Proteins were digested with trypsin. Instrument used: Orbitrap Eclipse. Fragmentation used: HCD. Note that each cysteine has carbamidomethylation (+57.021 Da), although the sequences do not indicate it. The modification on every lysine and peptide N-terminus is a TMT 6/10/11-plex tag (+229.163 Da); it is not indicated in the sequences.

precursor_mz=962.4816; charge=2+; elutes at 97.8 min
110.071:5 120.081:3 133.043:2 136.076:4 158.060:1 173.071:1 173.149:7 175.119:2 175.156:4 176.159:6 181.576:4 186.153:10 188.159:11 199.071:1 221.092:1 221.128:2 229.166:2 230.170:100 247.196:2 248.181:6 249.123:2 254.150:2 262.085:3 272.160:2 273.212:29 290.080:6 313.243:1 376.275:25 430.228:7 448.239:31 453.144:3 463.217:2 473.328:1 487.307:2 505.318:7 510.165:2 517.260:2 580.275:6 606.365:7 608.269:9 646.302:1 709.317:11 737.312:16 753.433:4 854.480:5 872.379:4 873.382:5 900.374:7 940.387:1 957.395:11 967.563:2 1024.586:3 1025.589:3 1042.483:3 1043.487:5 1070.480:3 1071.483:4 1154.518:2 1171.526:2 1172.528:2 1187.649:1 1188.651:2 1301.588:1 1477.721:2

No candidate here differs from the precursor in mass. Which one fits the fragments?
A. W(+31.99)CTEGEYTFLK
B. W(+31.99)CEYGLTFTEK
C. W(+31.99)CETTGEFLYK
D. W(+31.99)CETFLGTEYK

The peptide is W(+31.99)CEYGLTFTEK (B). Matched b and y ion counts: 4 for A, 15 for B, 5 for C and 5 for D.

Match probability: 90%
Fragment ions:
m/z 120.081: F immonium
m/z 133.043: C(cam) immonium
m/z 136.076: Y immonium
m/z 230.170: intact tag
m/z 254.150: internal GLT-H2O
m/z 272.160: internal GLT
m/z 376.275: y1
m/z 448.239: b1
m/z 453.144: internal CEY
m/z 463.217: internal EYGL
m/z 487.307: y2-H2O
m/z 505.318: y2
m/z 510.165: internal CEYG
m/z 580.275: a2
m/z 606.365: y3
m/z 608.269: b2
m/z 709.317: a3
m/z 737.312: b3
m/z 753.433: y4
m/z 854.480: y5
m/z 872.379: a4
m/z 873.382: a4+i
m/z 900.374: b4
m/z 957.395: b5
m/z 967.563: y6
m/z 1024.586: y7
m/z 1025.589: y7+i
m/z 1042.483: a6
m/z 1070.480: b6
m/z 1071.483: b6+i
m/z 1171.526: b7
m/z 1172.528: b7+i
m/z 1187.649: y8
m/z 1188.651: y8+i